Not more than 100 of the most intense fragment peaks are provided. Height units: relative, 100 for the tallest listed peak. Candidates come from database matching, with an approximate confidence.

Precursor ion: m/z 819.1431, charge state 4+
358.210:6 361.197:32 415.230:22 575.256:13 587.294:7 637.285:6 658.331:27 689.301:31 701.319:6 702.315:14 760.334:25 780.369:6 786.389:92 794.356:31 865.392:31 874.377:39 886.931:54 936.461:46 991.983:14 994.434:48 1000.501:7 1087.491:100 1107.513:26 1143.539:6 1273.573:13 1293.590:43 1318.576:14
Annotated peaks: y_4 at 358.210; y_5 at 415.230; y_6 at 575.256; b_5 at 587.294; b_10^2 at 637.285; b_6 at 658.331; y_7 at 689.301; b_11^2 at 701.319; y_8 at 760.334; y_15^2 at 780.369; b_7 at 786.389; y_9 at 874.377; y_17^2 at 886.931; y_18^2 at 936.461; y_19-NH3^2 at 991.983; y_19^2 at 1000.501; b_9 at 1087.491; b_19^2 at 1143.539; b_10 at 1273.573; y_13 at 1318.576
Candidate sequences:
1. FRPDAAQWDWQVNVIKSDELNANC[Carbamidomethyl]GPGGK selected as M+1, more likely than not
2. FRPDAAQWDWEVNVIKSDELNANC[Carbamidomethyl]GPGGK, less likely

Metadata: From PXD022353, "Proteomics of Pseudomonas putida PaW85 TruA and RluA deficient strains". The sample material stems from Pseudomonas putida KT2440. Sample details: strain: PaW85 (KT2440 isogenic); material: whole cells; genotype: truA deletion; medium: M9 glucose + casamino acids; time: mid-log phase. Digestion of the proteins employed trypsin. Source instrument: LTQ Orbitrap XL.